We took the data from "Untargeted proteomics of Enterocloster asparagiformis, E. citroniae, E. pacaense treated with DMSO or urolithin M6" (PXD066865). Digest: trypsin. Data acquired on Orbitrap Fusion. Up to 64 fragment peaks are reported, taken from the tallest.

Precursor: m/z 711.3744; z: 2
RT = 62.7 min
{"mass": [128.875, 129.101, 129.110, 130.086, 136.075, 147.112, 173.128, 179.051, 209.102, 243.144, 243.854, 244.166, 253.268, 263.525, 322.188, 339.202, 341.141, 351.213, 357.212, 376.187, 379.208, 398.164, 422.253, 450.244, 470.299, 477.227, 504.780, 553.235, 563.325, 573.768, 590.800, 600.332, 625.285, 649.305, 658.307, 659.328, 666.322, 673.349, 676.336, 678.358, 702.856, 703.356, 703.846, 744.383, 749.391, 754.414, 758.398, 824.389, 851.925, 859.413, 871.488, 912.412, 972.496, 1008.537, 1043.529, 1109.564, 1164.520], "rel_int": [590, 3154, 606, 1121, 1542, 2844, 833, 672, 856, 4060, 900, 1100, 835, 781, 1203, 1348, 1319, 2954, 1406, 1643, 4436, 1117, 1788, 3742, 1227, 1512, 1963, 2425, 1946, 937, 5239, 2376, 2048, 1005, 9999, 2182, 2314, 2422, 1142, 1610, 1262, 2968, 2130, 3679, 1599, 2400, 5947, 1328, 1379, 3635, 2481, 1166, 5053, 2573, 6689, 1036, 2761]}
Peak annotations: y1 at 147.11, y4 at 376.19, y5 at 477.23, y7 at 673.35, y8 at 744.38, y9 at 859.41, y10 at 972.50, y11 at 1043.53, y12 2+ at 590.80, b4 at 379.21, b5 at 450.24, b6 at 563.33, b7 at 678.36, b8 at 749.39, y1-H2O at 129.10, y1-NH3 at 130.09, a4 at 351.21, a5 at 422.25, parent-NH3 2+ at 702.86, LHA internal at 322.19
Assignment: AGLHALDAPVTGGDK
Chance of being right: 99%
Modifications: none; Elemental formula: C61H100N18O21; Intensity explained: 44%; Bonds covered: 9 of 14; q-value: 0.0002; Observed mass: 1420.734 Da